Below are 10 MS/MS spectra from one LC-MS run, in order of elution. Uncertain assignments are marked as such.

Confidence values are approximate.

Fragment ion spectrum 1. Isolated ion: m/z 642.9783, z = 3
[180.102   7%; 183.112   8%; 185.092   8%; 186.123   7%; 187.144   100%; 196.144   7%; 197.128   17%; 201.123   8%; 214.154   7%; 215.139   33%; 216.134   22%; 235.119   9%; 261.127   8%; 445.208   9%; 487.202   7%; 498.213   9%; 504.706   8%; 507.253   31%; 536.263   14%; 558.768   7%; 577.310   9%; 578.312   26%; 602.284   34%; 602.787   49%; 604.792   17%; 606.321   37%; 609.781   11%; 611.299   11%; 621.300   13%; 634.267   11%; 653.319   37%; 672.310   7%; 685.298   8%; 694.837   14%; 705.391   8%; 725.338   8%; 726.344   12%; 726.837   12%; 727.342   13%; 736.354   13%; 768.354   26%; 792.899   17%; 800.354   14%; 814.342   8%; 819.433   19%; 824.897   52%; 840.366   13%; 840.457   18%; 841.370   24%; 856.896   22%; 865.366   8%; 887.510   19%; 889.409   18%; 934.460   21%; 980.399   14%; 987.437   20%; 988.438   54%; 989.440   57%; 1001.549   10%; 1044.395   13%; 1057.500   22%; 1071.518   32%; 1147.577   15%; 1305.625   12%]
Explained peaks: 507.253 = y5 | 606.321 = y6 +V | 705.391 = y7 +V | 819.433 = y8 +N | 934.460 = y9 +D | 1071.518 = y10 +H | 536.263 = y10 2+ | 604.792 = y11 2+ +H | 1305.625 = y12 +P | 653.319 = y12 2+ | 726.837 = y13 2+ +M(+15.99) | 800.354 = y14 2+ +M(+15.99) | 856.896 = y15 2+ +L | 215.139 = b2 +TL | 694.837 = y13-CH4SO 2+ | 768.354 = y14-CH4SO 2+ | 824.897 = y15-CH4SO 2+ | 197.128 = b2-H2O | 187.144 = a2 | 487.202 = internal-PHHD | 727.342 = y13 2+ isotope
ID: TLLM(+15.99)M(+15.99)PHHDNVVSTSGR (prob. 99%)
Modified residues: oxidation on M4 and oxidation on M5 | Monoisotopic mass: 1925.9088 Da | Intensity explained: 45% | Species: Chlorobaculum tepidum

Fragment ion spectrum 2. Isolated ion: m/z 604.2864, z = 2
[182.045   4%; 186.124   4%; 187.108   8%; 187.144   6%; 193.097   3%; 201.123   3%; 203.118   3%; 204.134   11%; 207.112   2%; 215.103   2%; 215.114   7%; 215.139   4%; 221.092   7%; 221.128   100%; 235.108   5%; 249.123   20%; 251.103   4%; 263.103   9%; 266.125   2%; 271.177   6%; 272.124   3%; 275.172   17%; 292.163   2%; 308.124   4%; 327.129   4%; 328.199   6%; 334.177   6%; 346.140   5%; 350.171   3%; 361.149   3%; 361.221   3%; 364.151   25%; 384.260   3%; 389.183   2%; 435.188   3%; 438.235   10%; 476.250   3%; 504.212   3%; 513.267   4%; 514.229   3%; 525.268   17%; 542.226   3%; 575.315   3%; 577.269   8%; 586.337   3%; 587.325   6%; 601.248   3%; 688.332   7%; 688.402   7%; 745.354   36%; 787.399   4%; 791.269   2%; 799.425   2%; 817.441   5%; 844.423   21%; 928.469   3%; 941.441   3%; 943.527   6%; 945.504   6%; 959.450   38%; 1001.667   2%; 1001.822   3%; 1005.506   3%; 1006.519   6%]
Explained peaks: 204.134 = y2 +GK | 275.172 = y3 +A | 438.235 = y4 +Y | 525.268 = y5 +S | 688.332 = y6 +Y | 745.354 = y7 +G | 844.423 = y8 +V | 959.450 = y9 +D | 249.123 = b2 +TF | 364.151 = b3 +D | 186.124 = y2-H2O | 187.108 = y2-NH3 | 941.441 = y9-H2O | 346.140 = b3-H2O | 221.128 = a2 | 193.097 = internal-GY-CO | 207.112 = internal-YA-CO | 215.103 = internal-DV | 221.092 = internal-GY | 235.108 = internal-YA | 251.103 = internal-YS | 263.103 = internal-FD | 272.124 = internal-DVG | 308.124 = internal-GYS | 435.188 = internal-DVGY
ID: TFDVGYSYAGK (prob. 99%)
Modified residues: none | Monoisotopic mass: 1206.5557 Da | Intensity explained: 70% | Species: Chlorobaculum tepidum

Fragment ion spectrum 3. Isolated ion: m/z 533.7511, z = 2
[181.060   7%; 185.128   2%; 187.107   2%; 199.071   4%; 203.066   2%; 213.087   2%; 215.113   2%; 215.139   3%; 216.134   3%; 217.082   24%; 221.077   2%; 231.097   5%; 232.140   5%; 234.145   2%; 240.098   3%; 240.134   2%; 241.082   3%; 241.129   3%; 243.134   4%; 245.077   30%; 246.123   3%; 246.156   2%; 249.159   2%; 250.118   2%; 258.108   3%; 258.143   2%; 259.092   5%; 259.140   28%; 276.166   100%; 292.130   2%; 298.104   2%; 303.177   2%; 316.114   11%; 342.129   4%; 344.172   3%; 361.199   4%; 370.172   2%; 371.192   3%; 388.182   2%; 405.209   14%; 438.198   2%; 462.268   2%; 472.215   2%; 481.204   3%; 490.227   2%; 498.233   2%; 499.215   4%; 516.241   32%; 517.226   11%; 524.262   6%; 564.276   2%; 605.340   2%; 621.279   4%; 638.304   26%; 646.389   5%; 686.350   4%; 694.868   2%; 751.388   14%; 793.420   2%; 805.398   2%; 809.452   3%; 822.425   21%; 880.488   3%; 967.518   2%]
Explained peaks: 361.199 = y2 +WR | 524.262 = y3 +Y | 638.304 = y4 +N | 751.388 = y5 +I | 822.425 = y6 +A | 245.077 = b2 +DE | 316.114 = b3 +A | 344.172 = y2-NH3 | 621.279 = y4-NH3 | 805.398 = y6-NH3 | 298.104 = b3-H2O | 217.082 = a2
ID: DEAINYWR (prob. 99%)
Modified residues: none | Monoisotopic mass: 1065.4880 Da | Intensity explained: 32% | Species: Chlorobaculum tepidum

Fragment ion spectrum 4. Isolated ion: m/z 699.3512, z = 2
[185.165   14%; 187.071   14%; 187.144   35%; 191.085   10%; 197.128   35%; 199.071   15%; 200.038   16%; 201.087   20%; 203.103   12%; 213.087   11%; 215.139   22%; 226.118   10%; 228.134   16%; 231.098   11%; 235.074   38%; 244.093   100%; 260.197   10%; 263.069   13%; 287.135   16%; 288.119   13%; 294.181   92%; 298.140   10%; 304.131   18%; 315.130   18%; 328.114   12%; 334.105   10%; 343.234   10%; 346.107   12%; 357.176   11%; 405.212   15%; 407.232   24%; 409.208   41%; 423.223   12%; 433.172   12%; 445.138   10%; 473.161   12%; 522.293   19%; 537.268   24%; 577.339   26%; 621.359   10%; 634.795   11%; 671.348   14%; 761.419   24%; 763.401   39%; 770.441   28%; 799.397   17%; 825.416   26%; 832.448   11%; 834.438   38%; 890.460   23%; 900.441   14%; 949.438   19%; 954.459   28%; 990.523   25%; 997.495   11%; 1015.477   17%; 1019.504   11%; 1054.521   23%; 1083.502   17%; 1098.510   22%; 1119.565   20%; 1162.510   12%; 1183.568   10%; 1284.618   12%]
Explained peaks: 260.197 = y2 +LK | 407.232 = y3 +M(+15.99) | 577.339 = y5 +GI | 763.401 = y7 +GE | 834.438 = y8 +A | 997.495 = y9 +Y | 1054.521 = y10 +G | 1183.568 = y11 +E | 1284.618 = y12 +T | 215.139 = b2 +IT | 343.234 = y3-CH4SO | 770.441 = y8-CH4SO | 409.208 = y8-NH3 2+ | 990.523 = y10-CH4SO | 1119.565 = y11-CH4SO | 197.128 = b2-H2O | 187.144 = a2 | 244.093 = internal-GEG | 288.119 = internal-TEG | 315.130 = internal-AGEG | 357.176 = internal-GEGI
ID: ITEGYAGEGIM(+15.99)LK (prob. 99%)
Modified residues: oxidation on M11 | Monoisotopic mass: 1396.6908 Da | Intensity explained: 42% | Species: Chlorobaculum tepidum
Looks chimeric with: SM(+15.99)M(+15.99)DTVYNEFK (2+, m/z 698.79): 235.074 = b2 | 294.181 = y2 | 423.223 = y3 | 537.268 = y4 | 799.397 = y6 | 900.441 = y7 | 1015.477 = y8 | 1162.510 = y9

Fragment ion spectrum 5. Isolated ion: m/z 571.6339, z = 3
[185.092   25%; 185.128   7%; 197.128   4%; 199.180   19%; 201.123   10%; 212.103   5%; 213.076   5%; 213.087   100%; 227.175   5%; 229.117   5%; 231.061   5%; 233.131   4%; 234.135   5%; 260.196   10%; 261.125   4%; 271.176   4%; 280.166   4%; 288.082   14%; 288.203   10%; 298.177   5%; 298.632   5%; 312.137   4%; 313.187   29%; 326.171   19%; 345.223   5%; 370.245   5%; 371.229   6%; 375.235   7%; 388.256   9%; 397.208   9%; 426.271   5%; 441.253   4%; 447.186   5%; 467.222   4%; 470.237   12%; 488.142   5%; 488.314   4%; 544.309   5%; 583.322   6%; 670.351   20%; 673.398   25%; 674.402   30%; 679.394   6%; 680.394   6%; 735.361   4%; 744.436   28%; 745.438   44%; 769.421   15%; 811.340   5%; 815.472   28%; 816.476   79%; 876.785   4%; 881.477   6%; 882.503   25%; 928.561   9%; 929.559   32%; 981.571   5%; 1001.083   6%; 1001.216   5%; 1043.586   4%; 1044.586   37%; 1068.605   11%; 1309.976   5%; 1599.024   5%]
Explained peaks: 470.237 = y4 | 583.322 = y5 +I | 670.351 = y6 +S | 769.421 = y7 +V | 882.503 = y8 +L | 981.571 = y9 +V | 1068.605 = y10 +S | 227.175 = b2 +IL | 199.180 = a2
ID: ILDDGMSVLVSIHEGK (prob. 90%)
Modified residues: none | Monoisotopic mass: 1711.8815 Da | Intensity explained: 14% | Species: Chlorobaculum tepidum

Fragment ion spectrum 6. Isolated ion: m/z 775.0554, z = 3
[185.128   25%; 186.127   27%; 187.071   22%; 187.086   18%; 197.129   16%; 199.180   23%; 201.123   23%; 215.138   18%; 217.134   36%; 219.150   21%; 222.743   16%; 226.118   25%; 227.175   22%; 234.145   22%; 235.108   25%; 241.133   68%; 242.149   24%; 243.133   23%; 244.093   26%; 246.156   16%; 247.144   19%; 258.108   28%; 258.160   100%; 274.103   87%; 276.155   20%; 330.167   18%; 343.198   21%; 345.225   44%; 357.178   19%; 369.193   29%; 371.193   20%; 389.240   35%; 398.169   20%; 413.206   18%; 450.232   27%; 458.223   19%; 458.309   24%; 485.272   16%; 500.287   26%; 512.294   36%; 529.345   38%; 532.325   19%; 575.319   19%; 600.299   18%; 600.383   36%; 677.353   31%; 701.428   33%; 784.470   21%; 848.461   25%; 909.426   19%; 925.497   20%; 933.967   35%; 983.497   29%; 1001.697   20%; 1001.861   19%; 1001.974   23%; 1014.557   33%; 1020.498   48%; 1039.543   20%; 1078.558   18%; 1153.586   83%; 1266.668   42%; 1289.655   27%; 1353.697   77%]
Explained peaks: 246.156 = y2 +AR | 345.225 = y3 +V | 458.309 = y4 +I | 529.345 = y5 +A | 600.383 = y6 +A | 701.428 = y7 +T | 848.461 = y8 +M(+15.99) | 1078.558 = y10 +TE | 274.103 = b3 +TGD | 458.223 = b5 +IA | 600.299 = b7 +AA | 784.470 = y8-CH4SO | 1014.557 = y10-CH4SO
ID: TGDIAAAGEAISSTTEM(+15.99)TAAIVAR (prob. 90%)
Modified residues: oxidation on M17 | Monoisotopic mass: 2322.1373 Da | Intensity explained: 22% | Species: Chlorobaculum tepidum

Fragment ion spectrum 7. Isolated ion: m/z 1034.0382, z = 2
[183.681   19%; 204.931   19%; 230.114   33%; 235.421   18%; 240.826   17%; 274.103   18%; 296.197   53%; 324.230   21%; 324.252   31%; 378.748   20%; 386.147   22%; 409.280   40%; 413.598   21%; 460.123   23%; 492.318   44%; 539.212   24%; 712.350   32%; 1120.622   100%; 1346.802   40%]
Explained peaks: 712.350 = y6 | 1120.622 = y10 | 1346.802 = y12 +II | 230.114 = b2 +TQ | 296.197 = internal-PVV | 324.230 = internal-IIP | 409.280 = internal-IPVV
ID: TQSEAGM(+15.99)IIPVVITVYSDK (prob. 60%)

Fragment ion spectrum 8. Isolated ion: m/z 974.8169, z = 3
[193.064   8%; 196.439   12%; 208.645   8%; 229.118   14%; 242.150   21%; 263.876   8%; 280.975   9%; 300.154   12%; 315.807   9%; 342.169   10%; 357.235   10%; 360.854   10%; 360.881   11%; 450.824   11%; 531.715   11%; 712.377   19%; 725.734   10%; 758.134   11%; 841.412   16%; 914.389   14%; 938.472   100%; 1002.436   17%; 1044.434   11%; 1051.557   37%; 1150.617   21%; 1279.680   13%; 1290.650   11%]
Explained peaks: 712.377 = y6 | 841.412 = y7 +E | 938.472 = y8 +P | 1051.557 = y9 +I | 1150.617 = y10 +V | 914.389 = b9 | 242.150 = internal-LQ
ID: NPDSESGQVM(+15.99)VNTGVLQVIPEGYGFLR (prob. 60%)

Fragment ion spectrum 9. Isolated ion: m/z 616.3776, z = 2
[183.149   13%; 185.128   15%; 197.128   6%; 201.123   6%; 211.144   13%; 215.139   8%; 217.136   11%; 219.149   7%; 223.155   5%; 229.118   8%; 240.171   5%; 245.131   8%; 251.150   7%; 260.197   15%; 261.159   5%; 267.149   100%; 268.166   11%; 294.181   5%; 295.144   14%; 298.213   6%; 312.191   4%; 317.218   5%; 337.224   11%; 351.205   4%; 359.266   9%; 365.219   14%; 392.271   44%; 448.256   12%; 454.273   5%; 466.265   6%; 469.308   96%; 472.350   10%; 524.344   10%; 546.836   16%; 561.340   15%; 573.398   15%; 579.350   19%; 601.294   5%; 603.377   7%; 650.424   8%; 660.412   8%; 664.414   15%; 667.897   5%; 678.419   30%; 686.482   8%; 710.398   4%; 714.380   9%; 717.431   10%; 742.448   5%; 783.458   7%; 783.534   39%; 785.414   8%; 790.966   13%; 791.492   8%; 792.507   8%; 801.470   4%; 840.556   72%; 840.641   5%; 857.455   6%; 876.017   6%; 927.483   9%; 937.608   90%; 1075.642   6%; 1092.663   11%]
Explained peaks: 260.197 = y2 +LK | 359.266 = y3 +V | 472.350 = y4 +L | 573.398 = y5 +T | 686.482 = y6 +L | 783.534 = y7 +P | 392.271 = y7 2+ | 840.556 = y8 +G | 937.608 = y9 +P | 469.308 = y9 2+ | 295.144 = b2 +FF | 267.149 = a2 | 183.149 = internal-PL-CO | 197.128 = internal-LT-H2O | 211.144 = internal-PL | 215.139 = internal-LT | 245.131 = internal-FP | 268.166 = internal-GPL | 294.181 = internal-PLT-H2O | 312.191 = internal-PLT | 365.219 = internal-PGPL | 466.265 = internal-PGPLT | 524.344 = internal-PLTLV | 579.350 = internal-PGPLTL
ID: FFPGPLTLVLK (prob. 99%)
Modified residues: none | Monoisotopic mass: 1230.7376 Da | Intensity explained: 65% | Species: Chlorobaculum tepidum

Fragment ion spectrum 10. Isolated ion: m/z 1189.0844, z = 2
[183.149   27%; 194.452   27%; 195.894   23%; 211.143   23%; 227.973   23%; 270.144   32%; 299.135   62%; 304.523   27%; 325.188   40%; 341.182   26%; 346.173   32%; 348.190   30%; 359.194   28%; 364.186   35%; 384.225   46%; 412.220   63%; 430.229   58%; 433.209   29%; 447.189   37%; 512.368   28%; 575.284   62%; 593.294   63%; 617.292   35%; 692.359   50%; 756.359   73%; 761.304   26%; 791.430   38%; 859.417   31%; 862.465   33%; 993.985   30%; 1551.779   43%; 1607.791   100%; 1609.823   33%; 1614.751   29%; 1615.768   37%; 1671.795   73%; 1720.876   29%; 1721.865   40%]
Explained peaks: 756.359 = y6 | 1614.751 = y14 | 1671.795 = y15 +G | 430.229 = b5 | 593.294 = b6 +Y | 692.359 = y6-CH4SO | 791.430 = y7-CH4SO | 862.465 = y8-CH4SO | 1607.791 = y15-CH4SO | 1720.876 = y16-CH4SO | 299.135 = b4-H2O | 412.220 = b5-H2O | 575.284 = b6-H2O | 346.173 = internal-SLY-H2O | 359.194 = internal-ASSL | 364.186 = internal-SLY | 447.189 = internal-PYGE | 1615.768 = y14 isotope
ID: AASSLYIGPYGEIEAVYDALM(+15.99)K (prob. 60%)

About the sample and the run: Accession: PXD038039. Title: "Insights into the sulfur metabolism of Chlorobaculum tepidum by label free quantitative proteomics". Sample origin: Chlorobaculum tepidum TLS. Sample conditions: material: whole cell lysate; time: 20 hours post incubation. The proteins had been digested by trypsin. Fragment ions were generated by HCD.